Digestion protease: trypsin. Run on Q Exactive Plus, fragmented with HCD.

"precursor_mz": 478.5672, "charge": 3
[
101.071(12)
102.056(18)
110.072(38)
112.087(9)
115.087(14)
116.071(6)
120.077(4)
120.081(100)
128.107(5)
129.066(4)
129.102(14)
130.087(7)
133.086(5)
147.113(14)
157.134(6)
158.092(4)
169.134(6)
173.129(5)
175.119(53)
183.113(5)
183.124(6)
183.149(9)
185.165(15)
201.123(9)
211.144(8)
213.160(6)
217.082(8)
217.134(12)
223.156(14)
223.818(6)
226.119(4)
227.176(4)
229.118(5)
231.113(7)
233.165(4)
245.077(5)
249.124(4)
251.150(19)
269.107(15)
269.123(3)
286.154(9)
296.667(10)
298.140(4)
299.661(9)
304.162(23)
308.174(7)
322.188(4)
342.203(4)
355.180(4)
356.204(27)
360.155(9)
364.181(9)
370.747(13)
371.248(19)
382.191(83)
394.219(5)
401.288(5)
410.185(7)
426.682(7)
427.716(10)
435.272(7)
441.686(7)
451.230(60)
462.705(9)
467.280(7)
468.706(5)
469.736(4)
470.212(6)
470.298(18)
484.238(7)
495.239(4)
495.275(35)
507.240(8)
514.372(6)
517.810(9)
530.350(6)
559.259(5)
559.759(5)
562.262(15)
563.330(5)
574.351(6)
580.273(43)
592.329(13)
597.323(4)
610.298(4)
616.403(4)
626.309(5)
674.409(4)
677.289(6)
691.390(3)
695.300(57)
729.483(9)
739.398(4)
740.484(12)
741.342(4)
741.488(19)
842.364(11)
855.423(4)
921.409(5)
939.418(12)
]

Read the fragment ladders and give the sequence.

Neutral precursor mass: 1432.680 Da, from m/z 478.5672 at charge 3+.

Stepping through the y ions from the C-terminus, beginning from water plus a proton (19.018):
y1 175.119: +156.101 = R
y2 304.162: +129.043 = E
y3 451.230: +147.068 = F
y4 580.273: +129.043 = E
y5 695.300: +115.027 = D
y6 842.364: +147.064 = F
y7 939.418: +97.054 = P
MH+ exceeds the last y ion by 494.27, corresponding to an open gap

b ions, from the N-terminus, starting at a proton (1.007):
b 382.191: +381.184 = an open gap
b 495.275: +113.084 = L/I
b 592.329: +97.054 = P
b 739.398: +147.069 = F

What the steps support is [gap 381.184]LPFDEFER; they leave the rest open. L stands for leucine or isoleucine, which have the same mass.

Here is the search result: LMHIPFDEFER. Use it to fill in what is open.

The gap of 381.184 is LMH, calculated 381.183.
Calculated mass 1432.681 Da; observed 1432.680 Da.

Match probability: 99%
Fragment matches: 120.081 imm. F, 382.191 b3, 451.230 y3, 695.300 y5, 175.119 y1, 580.273 y4, 110.072 imm. H, 495.275 b4, 304.162 y2, 251.150 int. HI, 102.056 imm. E, 562.262 y4-H2O, 269.107 int. MH, 223.156 int. HI-CO, 592.329 b5, 217.134 a2, 939.418 y7, 842.364 y6, 296.667 b5²⁺, 427.716 b7²⁺, 360.155 int. PFD, 286.154 y2-H2O, 183.149 int. IP-CO, 112.087 imm. R-NH3, 364.181 b3-H2O, 211.144 int. IP, 217.082 int. DE-CO, 467.280 a4, 470.212 y7²⁺, 677.289 y5-H2O, 245.077 int. DE, 921.409 y7-H2O, 226.119 y3²⁺, 739.398 b6, 158.092 y1-NH3